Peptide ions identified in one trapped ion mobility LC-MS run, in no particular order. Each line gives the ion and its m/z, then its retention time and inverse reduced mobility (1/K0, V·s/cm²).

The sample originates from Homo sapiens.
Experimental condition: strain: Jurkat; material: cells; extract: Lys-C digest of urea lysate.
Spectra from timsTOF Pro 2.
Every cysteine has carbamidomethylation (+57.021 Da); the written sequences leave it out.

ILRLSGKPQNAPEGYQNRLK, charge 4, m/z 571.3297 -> 1/K0 0.899, RT 22.3 min
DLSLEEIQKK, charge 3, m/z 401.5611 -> 1/K0 0.731, RT 26.5 min
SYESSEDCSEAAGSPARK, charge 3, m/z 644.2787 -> 1/K0 0.893, RT 15.4 min
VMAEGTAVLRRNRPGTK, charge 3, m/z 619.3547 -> 1/K0 0.873, RT 18.4 min
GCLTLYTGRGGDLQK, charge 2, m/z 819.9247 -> 1/K0 1.111, RT 25.8 min
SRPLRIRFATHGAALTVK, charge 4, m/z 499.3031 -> 1/K0 0.863, RT 23.8 min
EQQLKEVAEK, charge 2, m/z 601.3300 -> 1/K0 0.907, RT 15.9 min
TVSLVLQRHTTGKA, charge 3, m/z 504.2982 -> 1/K0 0.784, RT 20.5 min
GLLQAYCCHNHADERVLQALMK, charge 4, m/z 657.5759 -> 1/K0 0.913, RT 34.3 min
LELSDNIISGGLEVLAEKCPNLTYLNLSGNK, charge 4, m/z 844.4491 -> 1/K0 1.056, RT 50.9 min
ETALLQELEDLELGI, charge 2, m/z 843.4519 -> 1/K0 1.154, RT 31.5 min
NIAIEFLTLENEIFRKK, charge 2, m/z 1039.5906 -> 1/K0 1.270, RT 48.4 min
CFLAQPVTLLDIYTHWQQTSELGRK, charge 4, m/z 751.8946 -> 1/K0 0.961, RT 48.3 min
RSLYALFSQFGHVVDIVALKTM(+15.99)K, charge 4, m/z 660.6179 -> 1/K0 0.937, RT 46.5 min
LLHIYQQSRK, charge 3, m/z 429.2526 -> 1/K0 0.742, RT 18.7 min
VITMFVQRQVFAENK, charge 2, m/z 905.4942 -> 1/K0 1.150, RT 33.5 min
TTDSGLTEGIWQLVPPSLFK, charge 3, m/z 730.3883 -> 1/K0 0.947, RT 53.3 min
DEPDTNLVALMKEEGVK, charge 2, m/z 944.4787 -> 1/K0 1.179, RT 37.4 min